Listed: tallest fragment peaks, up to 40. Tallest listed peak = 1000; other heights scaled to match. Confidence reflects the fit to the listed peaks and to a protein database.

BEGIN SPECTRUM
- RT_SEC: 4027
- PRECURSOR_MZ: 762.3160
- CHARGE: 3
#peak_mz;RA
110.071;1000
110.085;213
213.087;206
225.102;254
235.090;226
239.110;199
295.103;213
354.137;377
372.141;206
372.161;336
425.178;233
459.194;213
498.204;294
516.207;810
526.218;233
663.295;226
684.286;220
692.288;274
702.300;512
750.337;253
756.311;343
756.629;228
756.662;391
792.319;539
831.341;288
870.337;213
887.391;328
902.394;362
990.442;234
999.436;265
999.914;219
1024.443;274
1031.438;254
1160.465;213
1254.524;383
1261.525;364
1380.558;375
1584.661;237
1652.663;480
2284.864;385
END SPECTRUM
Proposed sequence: (+57.02)-TEHTHSHHTEEAESVGSHSE
Confidence: 0.55
Other contenders: TEH(+57.02)THSHHTEEAESVGSHSE - 0.15
Measured neutral mass: 2283.926 Da
Matched peaks (first sequence):
110.071  imm H
516.207  y5+
792.319  b13++
702.300  y7+
1652.663  b14-H2O+
1254.524  b10+
354.137  y3-H2O+
1380.558  y13-H2O+
1261.525  y12+
902.394  y9+
756.311  p-H2O+++
887.391  b7+
498.204  y5-H2O+
831.341  y8+
692.288  b11++
1024.443  b8+
999.436  y18++
1031.438  y10+
425.178  b3+
526.218  b4+
235.090  y2+
663.295  b5+
684.286  y7-H2O+
1160.465  y11+

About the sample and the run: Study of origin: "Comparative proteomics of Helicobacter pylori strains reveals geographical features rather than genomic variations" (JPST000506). The study profiles the whole proteomes of 7 Helicobacter pylori strains by LC-MS/MS. It searches the data against a non-redundant tryptic peptide database built from 52 sequenced H. pylori genomes, so that strains without a sequenced genome can also be analysed. Strains are clustered by proteome profile and compared with genome-based clustering, and phosphorylation sites are identified. Conditions of this sample: organism: Helicobacter pylori. Enzymatic digestion was performed using trypsin.